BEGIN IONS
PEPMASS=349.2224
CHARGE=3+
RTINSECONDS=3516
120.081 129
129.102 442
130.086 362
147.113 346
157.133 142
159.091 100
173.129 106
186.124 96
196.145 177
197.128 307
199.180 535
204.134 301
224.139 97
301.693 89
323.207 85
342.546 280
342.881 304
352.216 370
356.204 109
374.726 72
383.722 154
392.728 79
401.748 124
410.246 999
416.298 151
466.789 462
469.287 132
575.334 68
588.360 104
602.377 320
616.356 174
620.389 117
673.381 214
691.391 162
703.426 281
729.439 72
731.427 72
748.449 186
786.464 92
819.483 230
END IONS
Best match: LLAQRLFGK
Confidence: very high, 99%
Could also be: none found
Modifications: none | Formula: C49H84N14O11 | Precursor mass error: +0.9 ppm | Share of listed intensity explained: 53% | Bond coverage: 6 of 8 | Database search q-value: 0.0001 | Protein: Thioredoxin reductase 2, mitochondrial (Txnrd2, Q9JLT4) | Protein positions: 377-385 | Observed mass: 1044.645 Da
Peak labels: 120.081 [immonium F], 129.102 [y1-H2O], 130.086 [y1-NH3], 147.113 [y1], 186.124 [y2-H2O], 199.180 [a2], 204.134 [y2], 356.204 [int. AQR], 374.726 [y6^2], 410.246 [y7^2], 466.789 [y8^2], 469.287 [int. LAQR], 620.389 [y5], 731.427 [y6-NH3], 748.449 [y6], 819.483 [y7]

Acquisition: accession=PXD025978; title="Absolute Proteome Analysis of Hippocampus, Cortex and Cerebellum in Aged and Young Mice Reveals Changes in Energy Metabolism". The sample analysed here came from Mus musculus. The protein sample was treated with trypsin for digestion. Instrument: Q Exactive HF, HCD.